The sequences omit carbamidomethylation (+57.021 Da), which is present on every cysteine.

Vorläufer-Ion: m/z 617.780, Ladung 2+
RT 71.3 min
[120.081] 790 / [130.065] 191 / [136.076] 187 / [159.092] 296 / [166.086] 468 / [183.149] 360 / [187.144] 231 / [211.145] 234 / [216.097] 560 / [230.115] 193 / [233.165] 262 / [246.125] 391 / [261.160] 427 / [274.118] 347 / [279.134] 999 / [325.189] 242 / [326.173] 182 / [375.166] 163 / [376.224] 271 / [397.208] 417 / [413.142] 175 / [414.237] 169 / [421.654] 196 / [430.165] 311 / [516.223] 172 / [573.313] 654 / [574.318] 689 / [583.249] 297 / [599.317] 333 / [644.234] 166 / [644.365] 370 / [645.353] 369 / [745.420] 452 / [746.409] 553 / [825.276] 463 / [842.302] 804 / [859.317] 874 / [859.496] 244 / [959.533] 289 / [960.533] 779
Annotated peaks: 166.086 [y_1 +F], 376.224 [y_3 +PL], 216.097 [b_2 +SQ], 516.223 [b_4 +WN], 859.317 [b_7 +NDN], 261.160 [y_2-H2O], 842.302 [b_7-NH3], 325.189 [int. NPL], 120.081 [imm(F)], 159.092 [imm(W)]
Top hit: SQWNNDNPLF 60%
Measured neutral mass: 1233.545 Da

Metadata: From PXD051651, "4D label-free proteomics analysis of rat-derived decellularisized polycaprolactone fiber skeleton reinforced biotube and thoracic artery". The biological material was derived from Rattus norvegicus. The sample: material: decellularized polycaprolactone fiber reinforced biotube. Digestion protease: trypsin. Spectra were recorded on Orbitrap Fusion using HCD fragmentation.